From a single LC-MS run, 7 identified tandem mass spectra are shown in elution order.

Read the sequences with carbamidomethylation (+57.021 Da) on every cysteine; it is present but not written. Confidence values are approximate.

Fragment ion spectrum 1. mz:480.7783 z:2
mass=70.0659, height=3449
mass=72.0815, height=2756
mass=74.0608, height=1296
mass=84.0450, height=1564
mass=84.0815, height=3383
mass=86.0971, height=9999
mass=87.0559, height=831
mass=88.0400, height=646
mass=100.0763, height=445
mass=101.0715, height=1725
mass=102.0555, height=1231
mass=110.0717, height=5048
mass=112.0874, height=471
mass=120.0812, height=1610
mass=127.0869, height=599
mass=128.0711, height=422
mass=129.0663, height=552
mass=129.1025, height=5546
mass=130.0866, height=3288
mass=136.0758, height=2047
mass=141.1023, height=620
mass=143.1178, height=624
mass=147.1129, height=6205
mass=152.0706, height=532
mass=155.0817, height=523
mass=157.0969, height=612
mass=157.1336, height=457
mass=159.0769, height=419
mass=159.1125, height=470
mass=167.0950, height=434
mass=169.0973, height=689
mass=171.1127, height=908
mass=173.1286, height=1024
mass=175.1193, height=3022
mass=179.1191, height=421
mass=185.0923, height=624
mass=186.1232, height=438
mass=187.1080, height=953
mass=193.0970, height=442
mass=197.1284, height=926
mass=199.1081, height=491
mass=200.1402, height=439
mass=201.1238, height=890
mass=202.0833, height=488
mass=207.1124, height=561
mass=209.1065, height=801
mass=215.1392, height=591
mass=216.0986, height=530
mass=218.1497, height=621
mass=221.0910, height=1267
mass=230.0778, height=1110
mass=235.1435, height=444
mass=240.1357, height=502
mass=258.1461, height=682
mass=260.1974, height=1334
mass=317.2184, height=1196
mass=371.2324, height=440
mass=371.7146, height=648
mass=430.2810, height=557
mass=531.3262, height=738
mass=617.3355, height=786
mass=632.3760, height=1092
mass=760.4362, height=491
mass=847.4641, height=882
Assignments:
* 86.10 = L/I immonium
* 175.12 = y1
* 101.07 = Q immonium
* 84.05 = Q-NH3 immonium
* 74.06 = T immonium
* 632.38 = y6
* 173.13 = a2
* 201.12 = b2
* 847.46 = y8
* 531.33 = y5
* 371.71 = y7-H2O^2
* 430.28 = y4
* 760.44 = y7
* 112.09 = R-NH3 immonium
Likeliest peptide: ISQTTAIAR
Reliability: very strong

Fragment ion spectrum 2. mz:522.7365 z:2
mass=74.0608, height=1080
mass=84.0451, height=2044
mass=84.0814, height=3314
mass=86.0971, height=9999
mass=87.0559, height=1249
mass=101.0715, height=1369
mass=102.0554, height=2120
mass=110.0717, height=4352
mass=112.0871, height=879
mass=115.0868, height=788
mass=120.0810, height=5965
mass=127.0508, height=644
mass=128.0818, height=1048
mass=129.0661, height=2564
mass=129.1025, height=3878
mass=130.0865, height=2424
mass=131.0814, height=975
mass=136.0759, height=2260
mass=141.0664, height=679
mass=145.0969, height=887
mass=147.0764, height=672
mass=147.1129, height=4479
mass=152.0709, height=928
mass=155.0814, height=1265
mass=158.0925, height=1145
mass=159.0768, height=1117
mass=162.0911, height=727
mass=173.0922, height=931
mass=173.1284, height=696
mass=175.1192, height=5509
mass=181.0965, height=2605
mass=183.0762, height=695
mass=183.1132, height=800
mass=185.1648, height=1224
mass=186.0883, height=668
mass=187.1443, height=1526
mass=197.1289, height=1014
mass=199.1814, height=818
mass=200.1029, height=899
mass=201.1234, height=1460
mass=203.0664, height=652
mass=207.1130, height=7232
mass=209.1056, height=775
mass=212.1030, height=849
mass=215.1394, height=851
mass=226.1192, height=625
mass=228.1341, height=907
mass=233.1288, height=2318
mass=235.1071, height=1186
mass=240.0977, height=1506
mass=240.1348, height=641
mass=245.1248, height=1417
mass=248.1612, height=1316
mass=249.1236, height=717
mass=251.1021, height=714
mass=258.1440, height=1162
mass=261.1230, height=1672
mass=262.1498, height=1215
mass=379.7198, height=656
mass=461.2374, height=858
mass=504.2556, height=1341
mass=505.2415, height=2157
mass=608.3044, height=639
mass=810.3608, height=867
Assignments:
* 207.11 = a2
* 120.08 = F immonium
* 147.11 = y1
* 129.10 = y1-H2O
* 84.08 = K-NH3 immonium
* 130.09 = y1-NH3
* 84.05 = Q-NH3 immonium
* 101.07 = Q immonium
* 235.11 = b2
* 258.14 = y2-NH3
* 810.36 = y7
* 608.30 = y5
Likeliest peptide: SFSDADFQK
Reliability: strong

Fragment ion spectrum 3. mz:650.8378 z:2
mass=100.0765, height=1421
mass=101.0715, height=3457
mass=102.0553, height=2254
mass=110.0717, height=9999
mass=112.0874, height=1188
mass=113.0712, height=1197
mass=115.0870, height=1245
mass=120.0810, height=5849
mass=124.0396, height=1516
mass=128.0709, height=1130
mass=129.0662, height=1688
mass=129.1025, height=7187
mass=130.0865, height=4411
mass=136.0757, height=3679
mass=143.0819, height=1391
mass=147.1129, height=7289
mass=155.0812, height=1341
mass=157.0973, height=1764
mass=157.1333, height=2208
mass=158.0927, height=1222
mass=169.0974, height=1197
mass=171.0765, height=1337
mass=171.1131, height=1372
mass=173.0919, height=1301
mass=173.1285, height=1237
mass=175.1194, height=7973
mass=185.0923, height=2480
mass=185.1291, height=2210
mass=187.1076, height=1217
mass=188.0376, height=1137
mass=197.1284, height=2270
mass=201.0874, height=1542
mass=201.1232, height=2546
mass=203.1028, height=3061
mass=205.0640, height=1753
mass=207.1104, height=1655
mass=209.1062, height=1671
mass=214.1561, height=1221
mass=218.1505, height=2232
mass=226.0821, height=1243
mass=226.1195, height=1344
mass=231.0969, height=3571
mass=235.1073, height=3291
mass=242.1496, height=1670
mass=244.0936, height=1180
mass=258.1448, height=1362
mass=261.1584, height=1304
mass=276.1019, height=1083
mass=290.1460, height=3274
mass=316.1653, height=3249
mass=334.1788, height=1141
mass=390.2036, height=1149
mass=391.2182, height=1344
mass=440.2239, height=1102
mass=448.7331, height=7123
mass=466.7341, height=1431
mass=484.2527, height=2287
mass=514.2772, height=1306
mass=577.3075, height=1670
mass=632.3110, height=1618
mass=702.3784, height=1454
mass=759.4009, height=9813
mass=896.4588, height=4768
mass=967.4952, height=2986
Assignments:
* 110.07 = H immonium
* 759.40 = y7
* 175.12 = y1
* 448.73 = y8^2
* 120.08 = F immonium
* 896.46 = y8
* 101.07 = internal-GA-CO
* 235.11 = b2
* 290.15 = y2
* 316.17 = b3-H2O
* 967.50 = y9
* 484.25 = y9^2
* 102.06 = E immonium
* 185.13 = internal-AL
* 157.13 = internal-AL-CO
* 129.07 = internal-GA
* 242.15 = internal-GAL
* 577.31 = y11^2
* 207.11 = a2
* 702.38 = y6
* 171.11 = internal-VA
* 258.14 = internal-SVA
* 158.09 = y1-NH3
* 187.11 = internal-SV
* 169.10 = internal-SV-H2O
* 112.09 = R-NH3 immonium
* 334.18 = b3
* 440.22 = y8-NH3^2
Likeliest peptide: FSVAHGALVEDR
Reliability: very strong

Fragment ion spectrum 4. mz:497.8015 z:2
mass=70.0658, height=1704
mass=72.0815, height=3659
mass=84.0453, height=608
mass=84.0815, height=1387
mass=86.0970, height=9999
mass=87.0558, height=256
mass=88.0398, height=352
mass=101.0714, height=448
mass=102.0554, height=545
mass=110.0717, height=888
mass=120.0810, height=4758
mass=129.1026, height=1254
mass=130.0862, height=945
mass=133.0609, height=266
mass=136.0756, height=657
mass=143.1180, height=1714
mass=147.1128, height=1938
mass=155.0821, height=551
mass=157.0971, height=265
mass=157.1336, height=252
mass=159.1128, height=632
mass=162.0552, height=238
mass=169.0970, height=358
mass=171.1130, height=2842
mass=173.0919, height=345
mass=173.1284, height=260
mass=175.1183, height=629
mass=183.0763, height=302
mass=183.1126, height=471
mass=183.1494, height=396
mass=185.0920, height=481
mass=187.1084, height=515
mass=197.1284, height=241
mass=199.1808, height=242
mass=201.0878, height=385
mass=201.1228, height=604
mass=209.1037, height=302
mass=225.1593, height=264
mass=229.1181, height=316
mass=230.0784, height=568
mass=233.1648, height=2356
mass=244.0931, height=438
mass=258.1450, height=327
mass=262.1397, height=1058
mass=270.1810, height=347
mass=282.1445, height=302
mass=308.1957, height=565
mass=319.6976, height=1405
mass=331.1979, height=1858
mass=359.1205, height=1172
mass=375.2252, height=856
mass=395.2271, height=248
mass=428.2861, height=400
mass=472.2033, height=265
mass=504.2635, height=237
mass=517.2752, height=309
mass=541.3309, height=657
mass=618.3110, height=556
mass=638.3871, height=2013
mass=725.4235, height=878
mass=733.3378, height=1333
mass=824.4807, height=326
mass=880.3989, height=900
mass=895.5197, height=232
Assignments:
* 86.10 = L/I immonium
* 72.08 = V immonium
* 171.11 = b2
* 638.39 = y6
* 147.11 = y1
* 331.20 = y3
* 143.12 = a2
* 70.07 = P immonium
* 319.70 = y6^2
* 84.08 = K-NH3 immonium
* 129.10 = y1-H2O
* 130.09 = y1-NH3
* 725.42 = y7
* 541.33 = y5
* 159.11 = internal-VS-CO
* 308.20 = internal-PPL
* 187.11 = internal-VS
* 185.09 = internal-SP
* 169.10 = internal-VS-H2O
* 270.18 = b3
* 258.15 = internal-AVS
* 824.48 = y8
* 282.14 = internal-SPP
* 157.10 = internal-SP-CO
* 395.23 = internal-SPPL
* 895.52 = y9
Likeliest peptide: VAVSPPLPSK
Reliability: very strong

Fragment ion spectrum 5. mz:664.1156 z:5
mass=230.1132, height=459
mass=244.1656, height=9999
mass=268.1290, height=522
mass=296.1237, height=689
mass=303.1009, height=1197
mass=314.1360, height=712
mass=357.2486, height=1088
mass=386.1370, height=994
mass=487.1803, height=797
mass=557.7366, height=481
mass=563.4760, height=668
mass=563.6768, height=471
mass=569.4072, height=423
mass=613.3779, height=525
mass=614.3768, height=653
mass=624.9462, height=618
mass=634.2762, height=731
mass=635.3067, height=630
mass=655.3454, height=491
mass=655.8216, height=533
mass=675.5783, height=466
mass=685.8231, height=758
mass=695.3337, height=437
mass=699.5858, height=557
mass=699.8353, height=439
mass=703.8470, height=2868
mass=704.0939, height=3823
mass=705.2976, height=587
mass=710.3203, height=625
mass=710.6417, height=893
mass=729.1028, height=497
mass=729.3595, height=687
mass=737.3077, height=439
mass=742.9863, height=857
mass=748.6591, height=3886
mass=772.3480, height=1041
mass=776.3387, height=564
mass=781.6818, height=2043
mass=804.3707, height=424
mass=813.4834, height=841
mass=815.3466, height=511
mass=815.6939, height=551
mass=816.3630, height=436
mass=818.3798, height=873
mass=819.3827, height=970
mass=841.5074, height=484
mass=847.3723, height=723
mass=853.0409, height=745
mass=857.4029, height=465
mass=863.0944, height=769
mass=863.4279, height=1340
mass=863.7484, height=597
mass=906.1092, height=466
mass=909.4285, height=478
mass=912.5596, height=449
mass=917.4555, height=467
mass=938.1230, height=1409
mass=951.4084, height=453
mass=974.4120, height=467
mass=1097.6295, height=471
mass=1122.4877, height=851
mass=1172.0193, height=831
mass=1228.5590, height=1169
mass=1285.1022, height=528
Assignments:
* 244.17 = y2
* 938.12 = y24^3
* 863.43 = y22^3+i
* 303.10 = b2
* 357.25 = y3
* 386.14 = b3-H2O
* 813.48 = y7
* 487.18 = b4-H2O
* 863.09 = y22^3
* 1285.10 = y22-H2O^2
* 655.35 = y17^3
* 569.41 = y5
Likeliest peptide: (+42.01)-METTPQNEHNEHQQQQHAGHVEDVLLPK
Reliability: strong

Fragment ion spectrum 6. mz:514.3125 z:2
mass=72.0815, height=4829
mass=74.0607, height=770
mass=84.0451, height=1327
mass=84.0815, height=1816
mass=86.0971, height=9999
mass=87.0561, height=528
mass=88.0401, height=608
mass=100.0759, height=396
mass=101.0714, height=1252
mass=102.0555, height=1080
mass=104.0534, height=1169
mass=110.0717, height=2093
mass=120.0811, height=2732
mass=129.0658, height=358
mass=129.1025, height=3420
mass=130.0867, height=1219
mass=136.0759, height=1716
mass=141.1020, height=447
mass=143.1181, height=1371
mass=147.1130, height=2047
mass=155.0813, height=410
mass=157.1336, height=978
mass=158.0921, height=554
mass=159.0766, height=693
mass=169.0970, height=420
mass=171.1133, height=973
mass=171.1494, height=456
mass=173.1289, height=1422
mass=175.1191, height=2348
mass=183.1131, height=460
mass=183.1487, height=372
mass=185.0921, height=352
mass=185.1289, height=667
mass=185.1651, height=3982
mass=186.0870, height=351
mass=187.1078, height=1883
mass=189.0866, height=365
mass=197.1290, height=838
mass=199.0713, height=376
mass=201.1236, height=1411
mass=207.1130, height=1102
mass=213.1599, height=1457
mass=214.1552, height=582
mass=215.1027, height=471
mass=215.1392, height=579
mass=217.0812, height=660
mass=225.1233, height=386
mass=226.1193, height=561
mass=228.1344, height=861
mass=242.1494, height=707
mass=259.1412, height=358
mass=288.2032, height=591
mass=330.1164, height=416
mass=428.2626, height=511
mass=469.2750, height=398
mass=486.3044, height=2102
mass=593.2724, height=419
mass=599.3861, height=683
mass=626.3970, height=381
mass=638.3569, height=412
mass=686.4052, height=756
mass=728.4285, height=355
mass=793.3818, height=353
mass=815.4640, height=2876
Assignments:
* 86.10 = L/I immonium
* 72.08 = V immonium
* 185.17 = a2
* 815.46 = y7
* 175.12 = y1
* 486.30 = y4
* 213.16 = b2
* 84.05 = E-H2O immonium
* 102.06 = E immonium
* 74.06 = T immonium
* 599.39 = y5
* 158.09 = y1-NH3
* 469.28 = y4-NH3
* 259.14 = y2-NH3
* 728.43 = y6
Likeliest peptide: VLSEIPITR
Reliability: very strong

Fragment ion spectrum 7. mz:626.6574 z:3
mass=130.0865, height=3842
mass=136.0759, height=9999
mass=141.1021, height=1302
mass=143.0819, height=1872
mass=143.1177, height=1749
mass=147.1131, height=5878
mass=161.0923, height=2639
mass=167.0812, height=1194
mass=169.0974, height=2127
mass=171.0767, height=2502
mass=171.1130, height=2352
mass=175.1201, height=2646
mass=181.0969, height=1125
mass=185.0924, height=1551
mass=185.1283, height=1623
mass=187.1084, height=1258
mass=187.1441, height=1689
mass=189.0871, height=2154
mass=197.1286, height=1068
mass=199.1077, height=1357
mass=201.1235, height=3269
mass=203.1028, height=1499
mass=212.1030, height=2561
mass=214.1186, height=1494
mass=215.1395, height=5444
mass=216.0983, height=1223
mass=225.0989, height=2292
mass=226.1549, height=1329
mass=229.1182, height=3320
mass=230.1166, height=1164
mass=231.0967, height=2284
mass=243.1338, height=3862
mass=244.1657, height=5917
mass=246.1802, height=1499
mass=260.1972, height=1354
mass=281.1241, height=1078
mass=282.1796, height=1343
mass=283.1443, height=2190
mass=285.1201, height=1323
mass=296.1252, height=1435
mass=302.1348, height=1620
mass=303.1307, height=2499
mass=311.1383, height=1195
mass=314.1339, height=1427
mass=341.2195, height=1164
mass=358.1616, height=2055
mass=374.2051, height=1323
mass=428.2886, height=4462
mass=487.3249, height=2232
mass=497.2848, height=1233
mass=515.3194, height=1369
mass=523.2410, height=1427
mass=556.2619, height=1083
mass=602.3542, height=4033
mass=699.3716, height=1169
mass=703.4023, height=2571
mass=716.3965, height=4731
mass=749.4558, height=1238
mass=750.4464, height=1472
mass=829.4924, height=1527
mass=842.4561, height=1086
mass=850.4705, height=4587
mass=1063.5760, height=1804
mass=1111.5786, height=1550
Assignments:
* 136.08 = Y immonium
* 147.11 = y1
* 215.14 = a2
* 716.40 = y7
* 428.29 = y4
* 602.35 = y6
* 243.13 = b2
* 130.09 = y1-NH3
* 358.16 = b3
* 296.13 = internal-DPT-H2O
* 314.13 = internal-DPT
* 515.32 = y5
* 260.20 = y2
* 282.18 = internal-PAL
* 699.37 = y7-NH3
* 556.26 = b5
Likeliest peptide: LEDPTYQTTINSSPALK
Reliability: very strong

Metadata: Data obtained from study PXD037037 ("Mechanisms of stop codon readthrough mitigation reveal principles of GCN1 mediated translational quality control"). Organisms in this study: Caenorhabditis elegans and Homo sapiens. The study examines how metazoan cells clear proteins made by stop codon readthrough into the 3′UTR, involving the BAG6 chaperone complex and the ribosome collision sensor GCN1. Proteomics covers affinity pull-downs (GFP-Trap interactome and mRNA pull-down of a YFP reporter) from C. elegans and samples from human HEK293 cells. Enzyme: trypsin. Instrument used: Q Exactive HF. Fragmentation used: HCD.